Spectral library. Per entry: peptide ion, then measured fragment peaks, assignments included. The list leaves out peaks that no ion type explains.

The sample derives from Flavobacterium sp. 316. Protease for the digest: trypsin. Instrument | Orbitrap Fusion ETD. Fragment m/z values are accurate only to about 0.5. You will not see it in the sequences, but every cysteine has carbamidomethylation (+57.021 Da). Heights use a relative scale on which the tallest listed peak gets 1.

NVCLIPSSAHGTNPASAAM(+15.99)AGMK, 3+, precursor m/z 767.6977
129.1: 0.29 [y1-H2O] / 147.3: 0.19 [y1] / 186.1: 1.00 [a2] / 214.2: 0.25 [b2] / 374.2: 0.55 [b3] / 406.3: 0.20 [y4] / 487.3: 0.26 [b4] / 624.5: 0.17 [y6]
679.4: 0.25 [b6-H2O] / 842.6: 0.25 [y18-H2O 2+] / 851.4: 0.76 [y18 2+] / 908.1: 0.24 [y19 2+] / 950.5: 0.21 [y10] / 1222.7: 0.17 [y13]
Probability correct: 95%

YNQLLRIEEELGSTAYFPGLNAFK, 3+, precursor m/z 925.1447
129.1: 0.21 [y1-H2O] / 136.1: 0.69 [immonium Y] / 147.1: 0.21 [y1] / 278.2: 0.13 [b2] / 294.2: 0.16 [y2] / 365.2: 0.14 [y3] / 406.2: 0.19 [b3] / 479.3: 0.27 [y4]
644.9: 0.21 [b10 2+] / 649.4: 0.22 [y6] / 746.5: 1.00 [y7] / 747.4: 0.51 [y7 M+1] / 788.5: 0.11 [b6] / 893.5: 0.35 [y8] / 894.5: 0.24 [y8 M+1] / 901.7: 0.12 [b7]
1030.6: 0.18 [b8] / 1056.6: 0.42 [y9] / 1057.6: 0.13 [y9 M+1] / 1127.5: 0.16 [y10] / 1159.6: 0.13 [b9] / 1288.7: 0.23 [b10] / 1289.6: 0.21 [b10 M+1] / 1401.7: 0.10 [b11]
Probability correct: 99%